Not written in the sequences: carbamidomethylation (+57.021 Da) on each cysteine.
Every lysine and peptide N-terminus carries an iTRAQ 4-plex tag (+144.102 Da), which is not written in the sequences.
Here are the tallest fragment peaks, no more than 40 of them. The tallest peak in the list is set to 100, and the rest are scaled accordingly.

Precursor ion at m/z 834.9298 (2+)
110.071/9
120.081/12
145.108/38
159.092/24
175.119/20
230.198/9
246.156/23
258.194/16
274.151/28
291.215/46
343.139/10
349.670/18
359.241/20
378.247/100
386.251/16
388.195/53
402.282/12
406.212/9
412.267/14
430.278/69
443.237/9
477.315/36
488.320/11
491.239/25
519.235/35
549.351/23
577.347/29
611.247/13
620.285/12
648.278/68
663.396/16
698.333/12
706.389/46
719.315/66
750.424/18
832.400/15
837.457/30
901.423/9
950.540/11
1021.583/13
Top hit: ENMEAISSWVSK - firm, 99%
Formula: C67[13C]6H117N17[15N]2O23S; Backbone bonds with an ion: 11 of 11; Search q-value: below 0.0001; Protein: Predicted gene 7073 (Gm7073, E9QAS1); Protein positions: 31-42; Neutral mass: 1667.845 Da; Order taken from the database: none
Peak assignments:
110.071/9 = ?
120.081/12 = ?
145.108/38 = intact tag
159.092/24 = immonium W
175.119/20 = ?
230.198/9 = ?
246.156/23 = a1
258.194/16 = ?
274.151/28 = b1
291.215/46 = y1
343.139/10 = ?
349.670/18 = ?
359.241/20 = ?
378.247/100 = y2
386.251/16 = ?
388.195/53 = b2
402.282/12 = ?
406.212/9 = ?
412.267/14 = ?
430.278/69 = ?
443.237/9 = ?
477.315/36 = y3
488.320/11 = ?
491.239/25 = a3
519.235/35 = b3
549.351/23 = ?
577.347/29 = ?
611.247/13 = ?
620.285/12 = a4
648.278/68 = b4
663.396/16 = y4
698.333/12 = ?
706.389/46 = ?
719.315/66 = b5
750.424/18 = y5
832.400/15 = b6
837.457/30 = y6
901.423/9 = b7-H2O
950.540/11 = y7
1021.583/13 = y8

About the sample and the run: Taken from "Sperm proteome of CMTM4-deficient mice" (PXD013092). The sample was obtained from Mus musculus. Conditions of this sample: material: sperm; itraq mix: Cmtm4 knockout and wild type. The digest was prepared with trypsin. The instrument in this experiment was Q Exactive.